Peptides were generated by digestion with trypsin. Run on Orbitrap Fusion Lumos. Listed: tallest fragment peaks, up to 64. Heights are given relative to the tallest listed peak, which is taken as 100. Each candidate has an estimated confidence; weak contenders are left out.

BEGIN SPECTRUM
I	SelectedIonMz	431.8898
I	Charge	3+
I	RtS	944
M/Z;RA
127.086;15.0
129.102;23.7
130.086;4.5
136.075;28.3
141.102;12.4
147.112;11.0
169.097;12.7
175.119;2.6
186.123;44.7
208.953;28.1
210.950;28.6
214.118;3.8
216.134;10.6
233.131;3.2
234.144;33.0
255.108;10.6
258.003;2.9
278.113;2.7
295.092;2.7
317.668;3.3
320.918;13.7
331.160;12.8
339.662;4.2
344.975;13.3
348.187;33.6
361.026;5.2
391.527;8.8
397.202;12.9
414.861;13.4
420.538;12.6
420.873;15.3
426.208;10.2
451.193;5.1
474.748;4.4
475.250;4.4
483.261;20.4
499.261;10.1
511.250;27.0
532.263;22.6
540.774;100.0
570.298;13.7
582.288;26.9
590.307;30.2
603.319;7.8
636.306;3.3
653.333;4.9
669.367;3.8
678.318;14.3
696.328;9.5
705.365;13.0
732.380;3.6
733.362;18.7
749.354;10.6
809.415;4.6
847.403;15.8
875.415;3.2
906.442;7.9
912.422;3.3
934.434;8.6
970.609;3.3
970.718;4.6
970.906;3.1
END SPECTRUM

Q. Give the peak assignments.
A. 129.102 [y1-H2O], 130.086 [y1-NH3], 136.075 [Imm-Y], 147.112 [y1], 186.123 [a2], 214.118 [b2], 216.134 [y2-H2O], 234.144 [y2], 278.113 [internal YN], 331.160 [y3-NH3], 339.662 [y6-H2O²⁺], 348.187 [y3], 474.748 [y8-NH3²⁺], 475.250 [y8-NH3²⁺+i], 483.261 [y8²⁺], 499.261 [internal DRLN], 511.250 [y4], 532.263 [y9-NH3²⁺], 540.774 [y9²⁺], 582.288 [y5], 590.307 [y10²⁺], 678.318 [y6-H2O], 696.328 [y6], 809.415 [y7]

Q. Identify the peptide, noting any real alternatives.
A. NVDRLNAYNSK
ID confidence: 0.99

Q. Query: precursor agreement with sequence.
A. The deviation from the calculated m/z of 431.8897 is +0.2 ppm.